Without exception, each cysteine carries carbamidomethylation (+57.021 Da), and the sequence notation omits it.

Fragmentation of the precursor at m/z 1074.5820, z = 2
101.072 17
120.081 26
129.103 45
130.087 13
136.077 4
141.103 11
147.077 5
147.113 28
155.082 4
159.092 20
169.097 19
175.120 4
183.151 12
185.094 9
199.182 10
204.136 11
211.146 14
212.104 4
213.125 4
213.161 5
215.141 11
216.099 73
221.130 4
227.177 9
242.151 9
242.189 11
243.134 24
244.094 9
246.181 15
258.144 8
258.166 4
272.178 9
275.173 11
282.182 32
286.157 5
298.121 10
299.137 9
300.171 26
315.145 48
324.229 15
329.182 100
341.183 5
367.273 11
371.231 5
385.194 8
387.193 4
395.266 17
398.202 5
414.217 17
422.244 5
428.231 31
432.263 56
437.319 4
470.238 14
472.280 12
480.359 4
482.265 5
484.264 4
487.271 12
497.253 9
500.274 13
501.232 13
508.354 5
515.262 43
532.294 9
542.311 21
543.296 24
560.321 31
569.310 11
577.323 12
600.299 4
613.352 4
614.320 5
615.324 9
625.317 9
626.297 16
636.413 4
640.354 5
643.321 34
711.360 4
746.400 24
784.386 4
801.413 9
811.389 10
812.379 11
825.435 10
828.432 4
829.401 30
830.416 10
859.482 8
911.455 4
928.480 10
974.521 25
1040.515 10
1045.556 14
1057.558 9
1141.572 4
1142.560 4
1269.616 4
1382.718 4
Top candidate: DQKAPIILQTSQGGAAFFAGK
Confidence in the match: 99%
Close rivals: none found
PTMs: none | Theoretical neutral mass: 2147.1375 Da | Share of listed intensity explained: 23% | Bond coverage: 12 of 20 | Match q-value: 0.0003 | Protein: Fructose-bisphosphate aldolase (fba, P53444) | Species: Neurospora crassa | Order not shown by the fragments: D1-Q2, K3-I7, S11-Q12, G13-A15
Labelled peaks:
101.072,imm Q
120.081,imm F
129.103,y1-H2O
130.087,y1-NH3
147.113,y1
204.136,y2
216.099,a2
244.094,b2
258.144,y3-NH3
275.173,y3
422.244,y4
569.310,y5
640.354,y6
746.400,b15-NH3^2
825.435,y9
928.480,b18-H2O^2
1040.515,y11
1141.572,y12
1269.616,y13
1382.718,y14

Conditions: The sample is from Neurospora crassa. Sample conditions: strain: FGSC 2489; genotype: wild type; medium: Vogel's salts, pre-grown on 2% sucrose; treatment: D-xylose; dose: 2 mM; time: 2 minute. Proteolytic enzyme: trypsin. The experiment used Q Exactive as its mass spectrometer.